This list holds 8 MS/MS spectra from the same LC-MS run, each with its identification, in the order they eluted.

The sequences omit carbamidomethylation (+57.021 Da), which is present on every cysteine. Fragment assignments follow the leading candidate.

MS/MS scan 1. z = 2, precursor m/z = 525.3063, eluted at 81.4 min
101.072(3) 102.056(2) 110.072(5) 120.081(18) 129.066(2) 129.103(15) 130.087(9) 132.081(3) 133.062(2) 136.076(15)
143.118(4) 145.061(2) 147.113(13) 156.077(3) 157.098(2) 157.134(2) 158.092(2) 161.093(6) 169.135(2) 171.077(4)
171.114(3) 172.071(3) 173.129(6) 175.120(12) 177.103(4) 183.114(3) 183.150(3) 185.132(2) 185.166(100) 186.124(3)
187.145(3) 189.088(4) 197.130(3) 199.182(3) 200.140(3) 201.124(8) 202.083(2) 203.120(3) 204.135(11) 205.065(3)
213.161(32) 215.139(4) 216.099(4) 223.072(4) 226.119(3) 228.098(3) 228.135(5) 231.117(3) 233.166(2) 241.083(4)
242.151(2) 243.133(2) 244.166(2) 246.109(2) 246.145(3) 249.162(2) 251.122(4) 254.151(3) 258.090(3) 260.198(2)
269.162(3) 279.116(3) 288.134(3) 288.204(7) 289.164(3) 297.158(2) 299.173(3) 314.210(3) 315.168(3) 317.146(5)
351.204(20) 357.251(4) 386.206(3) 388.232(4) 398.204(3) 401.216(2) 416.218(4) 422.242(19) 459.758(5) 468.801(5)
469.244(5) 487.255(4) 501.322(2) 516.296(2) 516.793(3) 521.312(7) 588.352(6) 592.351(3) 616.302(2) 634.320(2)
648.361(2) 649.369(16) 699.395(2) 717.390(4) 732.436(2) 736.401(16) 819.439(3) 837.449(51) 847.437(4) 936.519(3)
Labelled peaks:
* 147.113 = y1 +K
* 204.135 = y2 +G
* 351.204 = y3 +F
* 422.242 = y4 +A
* 521.312 = y5 +V
* 592.351 = y6 +A
* 649.369 = y7 +G
* 736.401 = y8 +S
* 837.449 = y9 +T
* 936.519 = y10 +V
* 213.161 = b2 +LV
* 314.210 = b3 +T
* 129.103 = y1-H2O
* 130.087 = y1-NH3
* 186.124 = y2-H2O
* 819.439 = y9-H2O
* 459.758 = y10-H2O++
* 185.166 = a2
* 516.296 = precursor-H2O++
* 516.793 = precursor-NH3++
* 101.072 = internal GA-CO
* 129.066 = internal GA
* 143.118 = internal AV-CO
* 145.061 = internal SG
* 161.093 = internal TS-CO
* 171.077 = internal TS-H2O
* 171.114 = internal AV
* 173.129 = internal VT-CO
* 183.114 = internal VT-H2O
* 189.088 = internal TS
* 201.124 = internal VT
* 216.099 = internal SGA
* 228.098 = internal TSG-H2O
* 228.135 = internal GAV
* 242.151 = internal AVA
* 246.109 = internal TSG
* 299.173 = internal GAVA
* 315.168 = internal SGAV
* 317.146 = internal TSGA
* 120.081 = imm F
Possible identities: {"LVTSGAVAFGK": 0.99}
Error: +6.0 ppm
Matched intensity: 67%
Species: Homo sapiens

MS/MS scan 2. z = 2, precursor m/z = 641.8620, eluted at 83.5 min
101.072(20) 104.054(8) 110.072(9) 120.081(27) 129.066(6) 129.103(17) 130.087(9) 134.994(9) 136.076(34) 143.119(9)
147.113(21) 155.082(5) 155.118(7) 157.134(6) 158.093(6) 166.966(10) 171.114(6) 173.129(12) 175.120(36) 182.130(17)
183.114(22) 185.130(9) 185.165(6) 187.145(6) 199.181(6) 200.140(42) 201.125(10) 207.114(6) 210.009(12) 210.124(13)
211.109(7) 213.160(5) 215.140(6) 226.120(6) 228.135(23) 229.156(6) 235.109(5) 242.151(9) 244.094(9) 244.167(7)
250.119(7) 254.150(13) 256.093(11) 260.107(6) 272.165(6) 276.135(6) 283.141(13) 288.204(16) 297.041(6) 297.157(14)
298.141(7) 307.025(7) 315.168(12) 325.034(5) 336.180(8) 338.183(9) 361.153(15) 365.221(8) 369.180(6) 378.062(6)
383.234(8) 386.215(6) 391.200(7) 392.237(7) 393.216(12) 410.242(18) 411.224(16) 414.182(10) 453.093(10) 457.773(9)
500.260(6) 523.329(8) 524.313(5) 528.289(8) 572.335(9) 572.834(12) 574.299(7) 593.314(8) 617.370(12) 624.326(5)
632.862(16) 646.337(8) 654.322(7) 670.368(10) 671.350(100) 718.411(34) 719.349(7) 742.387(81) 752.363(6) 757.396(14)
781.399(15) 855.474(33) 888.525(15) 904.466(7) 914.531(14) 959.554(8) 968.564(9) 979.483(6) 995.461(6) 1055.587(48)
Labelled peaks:
* 175.120 = y1 +R
* 574.299 = y5
* 671.350 = y6 +P
* 336.180 = y6++
* 742.387 = y7 +A
* 855.474 = y8 +I
* 968.564 = y9 +L
* 1055.587 = y10 +S
* 228.135 = b2 +QV
* 315.168 = b3 +S
* 158.093 = y1-NH3
* 654.322 = y6-NH3
* 210.124 = b2-H2O
* 211.109 = b2-NH3
* 297.157 = b3-H2O
* 298.141 = b3-NH3
* 410.242 = b4-H2O
* 411.224 = b4-NH3
* 523.329 = b5-H2O
* 524.313 = b5-NH3
* 101.072 = a1
* 200.140 = a2
* 632.862 = precursor-H2O++
* 157.134 = internal IA-CO
* 173.129 = internal SL-CO
* 183.114 = internal SL-H2O
* 185.130 = internal IA
* 201.125 = internal SL
* 226.120 = internal PQ
Possible identities: {"QVSLIAPPQSSR": 0.99}
Error: +4.2 ppm
Matched intensity: 47%

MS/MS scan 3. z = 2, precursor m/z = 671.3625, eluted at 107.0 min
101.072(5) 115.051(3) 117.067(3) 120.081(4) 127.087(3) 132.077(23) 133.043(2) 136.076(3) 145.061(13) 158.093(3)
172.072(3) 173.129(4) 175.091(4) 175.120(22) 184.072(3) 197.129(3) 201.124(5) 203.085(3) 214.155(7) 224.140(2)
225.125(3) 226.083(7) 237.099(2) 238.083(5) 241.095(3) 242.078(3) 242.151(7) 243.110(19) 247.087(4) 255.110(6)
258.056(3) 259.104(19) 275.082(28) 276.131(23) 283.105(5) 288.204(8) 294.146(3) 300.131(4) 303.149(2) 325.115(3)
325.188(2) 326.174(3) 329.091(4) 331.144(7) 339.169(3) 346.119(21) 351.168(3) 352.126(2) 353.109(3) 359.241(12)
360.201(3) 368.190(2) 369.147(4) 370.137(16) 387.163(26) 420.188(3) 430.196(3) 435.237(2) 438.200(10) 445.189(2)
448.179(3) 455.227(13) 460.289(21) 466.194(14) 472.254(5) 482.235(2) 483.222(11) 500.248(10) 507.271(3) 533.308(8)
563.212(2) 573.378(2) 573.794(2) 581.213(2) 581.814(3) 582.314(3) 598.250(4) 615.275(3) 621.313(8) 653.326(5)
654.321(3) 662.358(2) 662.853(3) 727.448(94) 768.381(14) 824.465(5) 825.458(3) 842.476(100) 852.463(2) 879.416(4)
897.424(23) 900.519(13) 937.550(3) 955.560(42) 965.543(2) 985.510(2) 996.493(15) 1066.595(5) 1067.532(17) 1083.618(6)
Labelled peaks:
* 175.120 = y1 +R
* 288.204 = y2 +L
* 359.241 = y3 +A
* 460.289 = y4 +T
* 573.378 = y5 +I
* 727.448 = y7 +GP
* 842.476 = y8 +D
* 955.560 = y9 +L
* 1083.618 = y10 +Q
* 145.061 = b2 +SG
* 259.104 = b3 +N
* 387.163 = b4 +Q
* 500.248 = b5 +L
* 615.275 = b6 +D
* 158.093 = y1-NH3
* 824.465 = y8-H2O
* 937.550 = y9-H2O
* 1066.595 = y10-NH3
* 533.308 = y10-H2O++
* 241.095 = b3-H2O
* 242.078 = b3-NH3
* 370.137 = b4-NH3
* 482.235 = b5-H2O
* 483.222 = b5-NH3
* 598.250 = b6-NH3
* 117.067 = a2
* 472.254 = a5
* 662.358 = precursor-H2O++
* 662.853 = precursor-NH3++
* 172.072 = internal GN
* 214.155 = internal QL-CO
* 242.151 = internal QL
* 243.110 = internal NQ
* 300.131 = internal GNQ
* 101.072 = imm Q
Possible identities: {"SGNQLDGPITALR": 0.99}
Error: +4.2 ppm
Matched intensity: 56%
Species: Homo sapiens
Probably mixed in: NCAVEFNFGQR (2+), giving b2 275.082, b3 346.119, y3 360.201, b4 445.189, y4 507.271, y5 621.313, y6 768.381, y7 897.424, y8 996.493, y9 1067.532

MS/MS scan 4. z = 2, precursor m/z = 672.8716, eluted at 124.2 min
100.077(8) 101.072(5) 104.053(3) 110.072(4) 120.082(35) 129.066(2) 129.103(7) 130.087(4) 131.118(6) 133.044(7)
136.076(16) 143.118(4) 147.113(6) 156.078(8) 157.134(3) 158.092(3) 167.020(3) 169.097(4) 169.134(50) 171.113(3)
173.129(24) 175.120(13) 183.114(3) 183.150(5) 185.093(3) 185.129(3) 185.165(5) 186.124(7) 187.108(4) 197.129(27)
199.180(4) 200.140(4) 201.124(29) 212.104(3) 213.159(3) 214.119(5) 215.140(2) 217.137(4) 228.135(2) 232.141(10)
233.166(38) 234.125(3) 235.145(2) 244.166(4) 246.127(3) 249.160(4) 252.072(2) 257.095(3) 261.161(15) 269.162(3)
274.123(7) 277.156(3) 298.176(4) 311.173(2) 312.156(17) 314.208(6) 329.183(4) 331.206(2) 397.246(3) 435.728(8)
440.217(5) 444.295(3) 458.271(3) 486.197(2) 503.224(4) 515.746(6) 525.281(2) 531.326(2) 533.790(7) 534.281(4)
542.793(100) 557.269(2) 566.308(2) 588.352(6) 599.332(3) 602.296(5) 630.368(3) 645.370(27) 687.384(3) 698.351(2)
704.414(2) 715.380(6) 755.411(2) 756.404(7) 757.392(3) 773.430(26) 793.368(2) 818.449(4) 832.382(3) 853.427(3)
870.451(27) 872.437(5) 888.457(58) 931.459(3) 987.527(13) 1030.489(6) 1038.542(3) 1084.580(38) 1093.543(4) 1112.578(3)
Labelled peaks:
* 175.120 = y1 +R
* 232.141 = y2 +G
* 331.206 = y3 +V
* 444.295 = y4 +L
* 531.326 = y5 +S
* 588.352 = y6 +G
* 645.370 = y7 +G
* 773.430 = y8 +Q
* 888.457 = y9 +D
* 987.527 = y10 +V
* 1084.580 = y11 +P
* 542.793 = y11++
* 599.332 = y12++ +L
* 261.161 = b2 +FL
* 757.392 = b7
* 158.092 = y1-NH3
* 756.404 = y8-NH3
* 870.451 = y9-H2O
* 435.728 = y9-H2O++
* 533.790 = y11-H2O++
* 534.281 = y11-NH3++
* 233.166 = a2
* 169.134 = internal PV-CO
* 173.129 = internal SL-CO
* 183.114 = internal SL-H2O
* 185.165 = internal LV-CO
* 197.129 = internal PV
* 201.124 = internal SL
* 213.159 = internal LV
* 312.156 = internal PVD
* 440.217 = internal PVDQ
* 101.072 = imm Q
* 120.082 = imm F
Possible identities: {"FLPVDQGGSLVGR": 0.99}
Error: +6.6 ppm
Matched intensity: 70%
Species: Homo sapiens

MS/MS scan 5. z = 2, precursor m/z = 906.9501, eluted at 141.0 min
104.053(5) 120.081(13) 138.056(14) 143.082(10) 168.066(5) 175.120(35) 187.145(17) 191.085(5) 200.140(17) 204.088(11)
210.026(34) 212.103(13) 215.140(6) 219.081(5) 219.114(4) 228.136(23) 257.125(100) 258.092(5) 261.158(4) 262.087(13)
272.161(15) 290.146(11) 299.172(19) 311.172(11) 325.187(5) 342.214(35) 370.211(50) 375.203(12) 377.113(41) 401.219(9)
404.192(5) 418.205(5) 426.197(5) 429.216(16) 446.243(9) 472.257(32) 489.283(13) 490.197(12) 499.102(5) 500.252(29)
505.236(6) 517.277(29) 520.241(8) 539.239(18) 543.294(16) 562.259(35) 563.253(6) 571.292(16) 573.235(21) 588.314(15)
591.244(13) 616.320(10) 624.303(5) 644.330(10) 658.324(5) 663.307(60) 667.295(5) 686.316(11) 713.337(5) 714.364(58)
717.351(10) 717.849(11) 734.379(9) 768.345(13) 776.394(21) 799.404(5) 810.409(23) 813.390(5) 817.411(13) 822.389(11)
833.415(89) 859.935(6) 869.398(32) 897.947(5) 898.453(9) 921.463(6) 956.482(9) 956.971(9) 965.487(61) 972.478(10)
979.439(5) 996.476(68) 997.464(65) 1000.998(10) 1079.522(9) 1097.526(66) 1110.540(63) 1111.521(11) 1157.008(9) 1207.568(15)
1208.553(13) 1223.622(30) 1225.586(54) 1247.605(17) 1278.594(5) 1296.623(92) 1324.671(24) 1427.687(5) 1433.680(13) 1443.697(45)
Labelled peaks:
* 175.120 = y1 +R
* 290.146 = y2 +D
* 418.205 = y3 +Q
* 505.236 = y4 +S
* 562.259 = y5 +G
* 663.307 = y6 +T
* 776.394 = y7 +L
* 833.415 = y8 +G
* 996.476 = y9 +Y
* 1097.526 = y10 +T
* 1225.586 = y11 +Q
* 1296.623 = y12 +A
* 1443.697 = y13 +F
* 143.082 = b2 +AA
* 257.125 = b3 +N
* 370.211 = b4 +L
* 517.277 = b5 +F
* 588.314 = b6 +A
* 1079.522 = y10-H2O
* 1207.568 = y11-H2O
* 1208.553 = y11-NH3
* 713.337 = y13-H2O++
* 500.252 = b5-NH3
* 571.292 = b6-NH3
* 799.404 = b8-H2O
* 342.214 = a4
* 489.283 = a5
* 897.947 = precursor-H2O++
* 187.145 = internal LT-CO
* 200.140 = internal NL-CO
* 215.140 = internal LT
* 219.114 = internal FA
* 228.136 = internal NL
* 261.158 = internal LF
* 272.161 = internal GLT
* 299.172 = internal ANL
* 375.203 = internal NLF
* 446.243 = internal ANLF
* 120.081 = imm F
* 898.453 = precursor-H2O++ M+1
Possible identities: {"AANLFAQTYGLTGSQDR": 0.99}
Error: +3.0 ppm
Matched intensity: 54%
Species: Homo sapiens
Probably mixed in: M[Oxidation]NDLTIIQTTQGFCR (2+), giving b2 262.087, b3 377.113, b4 490.197, y4 539.239, b5 591.244, y6 768.345, b7 817.411, y7 869.398, y9 1110.540, y10 1223.622, y11 1324.671

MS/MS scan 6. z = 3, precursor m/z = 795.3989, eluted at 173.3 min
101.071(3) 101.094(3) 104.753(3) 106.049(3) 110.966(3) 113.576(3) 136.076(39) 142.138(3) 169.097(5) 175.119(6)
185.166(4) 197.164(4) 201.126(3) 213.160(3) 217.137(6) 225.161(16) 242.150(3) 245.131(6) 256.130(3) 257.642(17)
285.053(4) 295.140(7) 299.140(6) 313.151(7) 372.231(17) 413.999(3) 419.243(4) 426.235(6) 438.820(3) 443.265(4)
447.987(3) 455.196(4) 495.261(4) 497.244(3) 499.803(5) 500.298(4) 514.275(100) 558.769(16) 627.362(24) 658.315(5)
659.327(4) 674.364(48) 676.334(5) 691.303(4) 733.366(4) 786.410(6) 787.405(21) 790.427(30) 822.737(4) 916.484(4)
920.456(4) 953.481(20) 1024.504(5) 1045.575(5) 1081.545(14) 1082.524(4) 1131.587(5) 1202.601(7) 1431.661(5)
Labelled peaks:
* 175.119 = y1 +R
* 514.275 = y5
* 257.642 = y5++
* 627.362 = y6 +I
* 790.427 = y7 +Y
* 953.481 = y8 +Y
* 1024.504 = y9 +A
* 1081.545 = y10 +G
* 245.131 = b2 +MI
* 920.456 = b8
* 497.244 = y5-NH3
* 217.137 = a2
* 169.097 = internal PA
* 201.126 = internal IS
* 242.150 = internal QI
* 256.130 = internal PAS
* 295.140 = internal PSQ-H2O
* 313.151 = internal PSQ
* 426.235 = internal IPSQ
* 455.196 = internal GAYY
* 676.334 = internal PSQISY
* 101.071 = imm Q
* 136.076 = imm Y
Possible identities: {"MIPSQISYPASQGAYYIPGQGR": 0.90}
Error: +4.9 ppm
Matched intensity: 57%
Species: Homo sapiens

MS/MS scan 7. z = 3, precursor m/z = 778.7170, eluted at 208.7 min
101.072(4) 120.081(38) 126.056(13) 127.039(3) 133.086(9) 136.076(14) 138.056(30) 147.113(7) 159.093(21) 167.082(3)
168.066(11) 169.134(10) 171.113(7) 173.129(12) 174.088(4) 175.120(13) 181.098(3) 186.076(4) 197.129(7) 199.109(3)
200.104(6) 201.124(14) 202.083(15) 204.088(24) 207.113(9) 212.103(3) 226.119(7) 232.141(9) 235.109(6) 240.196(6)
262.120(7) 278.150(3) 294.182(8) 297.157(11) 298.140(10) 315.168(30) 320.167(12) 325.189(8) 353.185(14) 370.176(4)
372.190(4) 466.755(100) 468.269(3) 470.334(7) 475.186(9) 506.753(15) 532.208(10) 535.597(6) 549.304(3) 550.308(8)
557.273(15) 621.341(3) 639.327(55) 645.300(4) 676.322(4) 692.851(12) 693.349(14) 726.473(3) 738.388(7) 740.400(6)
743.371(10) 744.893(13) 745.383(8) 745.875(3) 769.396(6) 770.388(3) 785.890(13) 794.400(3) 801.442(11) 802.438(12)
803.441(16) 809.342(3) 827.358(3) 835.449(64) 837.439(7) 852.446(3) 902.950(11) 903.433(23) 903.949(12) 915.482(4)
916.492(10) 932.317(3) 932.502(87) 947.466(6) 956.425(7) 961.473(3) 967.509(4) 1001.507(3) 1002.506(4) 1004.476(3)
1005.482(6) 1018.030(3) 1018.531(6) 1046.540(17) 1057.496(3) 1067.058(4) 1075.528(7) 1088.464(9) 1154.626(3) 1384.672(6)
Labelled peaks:
* 175.120 = y1 +R
* 232.141 = y2 +G
* 639.327 = y5 +PYF
* 320.167 = y5++
* 835.449 = y7 +PV
* 932.502 = y8 +P
* 466.755 = y8++
* 1046.540 = y9 +N
* 744.893 = y13++
* 202.083 = b2 +NS
* 315.168 = b3 +L
* 915.482 = y8-NH3
* 297.157 = b3-H2O
* 298.140 = b3-NH3
* 174.088 = a2
* 169.134 = internal PV-CO
* 171.113 = internal PT-CO
* 173.129 = internal SL-CO
* 181.098 = internal PT-H2O
* 197.129 = internal PV
* 199.109 = internal PT
* 201.124 = internal SL
* 212.103 = internal NP
* 262.120 = internal FN
* 294.182 = internal PPV
* 353.185 = internal GPPT
* 475.186 = internal PTM[Oxidation]E
* 532.208 = internal PTM[Oxidation]EG
* 557.273 = internal PPTFN
* 120.081 = imm F
* 136.076 = imm Y
Possible identities: {"NSLPTM[Oxidation]EGPPTFNPPVPYFGR": 0.99}
Error: +6.0 ppm
Matched intensity: 55%
Species: Homo sapiens

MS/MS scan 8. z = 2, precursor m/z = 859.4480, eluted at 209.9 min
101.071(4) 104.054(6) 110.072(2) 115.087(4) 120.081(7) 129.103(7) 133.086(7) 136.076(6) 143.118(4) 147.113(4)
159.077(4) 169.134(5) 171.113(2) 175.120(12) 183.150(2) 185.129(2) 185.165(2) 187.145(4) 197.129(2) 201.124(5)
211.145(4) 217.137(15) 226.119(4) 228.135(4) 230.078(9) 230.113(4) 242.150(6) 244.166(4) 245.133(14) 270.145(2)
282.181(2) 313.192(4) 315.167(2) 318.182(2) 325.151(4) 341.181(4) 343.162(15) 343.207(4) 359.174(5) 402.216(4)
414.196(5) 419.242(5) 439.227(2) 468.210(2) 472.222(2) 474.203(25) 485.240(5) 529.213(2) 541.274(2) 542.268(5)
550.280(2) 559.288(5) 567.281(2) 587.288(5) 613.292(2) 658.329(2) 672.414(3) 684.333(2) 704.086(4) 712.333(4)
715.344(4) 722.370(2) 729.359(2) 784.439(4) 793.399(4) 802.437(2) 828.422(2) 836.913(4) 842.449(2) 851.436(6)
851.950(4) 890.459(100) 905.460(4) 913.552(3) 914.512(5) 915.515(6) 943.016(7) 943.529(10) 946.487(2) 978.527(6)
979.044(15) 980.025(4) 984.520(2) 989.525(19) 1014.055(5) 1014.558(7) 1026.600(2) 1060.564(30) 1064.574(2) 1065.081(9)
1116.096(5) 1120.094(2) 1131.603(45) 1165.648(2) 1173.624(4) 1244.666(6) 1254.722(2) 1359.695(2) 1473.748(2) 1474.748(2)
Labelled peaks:
* 175.120 = y1 +R
* 419.242 = y3 +PF
* 550.280 = y4 +M
* 722.370 = y6 +TA
* 793.399 = y7 +A
* 890.459 = y8 +P
* 989.525 = y9 +V
* 1060.564 = y10 +A
* 1131.603 = y11 +A
* 1244.666 = y12 +I
* 1359.695 = y13 +D
* 1473.748 = y14 +N
* 245.133 = b2 +ML
* 359.174 = b3 +N
* 474.203 = b4 +D
* 587.288 = b5 +I
* 658.329 = b6 +A
* 729.359 = b7 +A
* 828.422 = b8 +V
* 402.216 = y3-NH3
* 712.333 = b7-NH3
* 217.137 = a2
* 143.118 = internal AV-CO
* 169.134 = internal VP-CO
* 171.113 = internal AV
* 185.129 = internal IA
* 197.129 = internal VP
* 228.135 = internal LN
* 230.078 = internal ND
* 242.150 = internal AAV
* 270.145 = internal PAT
* 341.181 = internal PATA
* 343.162 = internal LND
* 414.196 = internal NDIA
* 472.222 = internal PATAM
* 104.054 = imm M
* 120.081 = imm F
* 1474.748 = y14 M+1
Possible identities: {"MLNDIAAVPATAMPFR": 0.99}
Error: +7.2 ppm
Matched intensity: 60%
Species: Homo sapiens

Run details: The biological material was derived from Homo sapiens. Sample details: material: colorectal tissue, microdissected cells (FFPE); clinical group: cancer. Frag. method: HCD.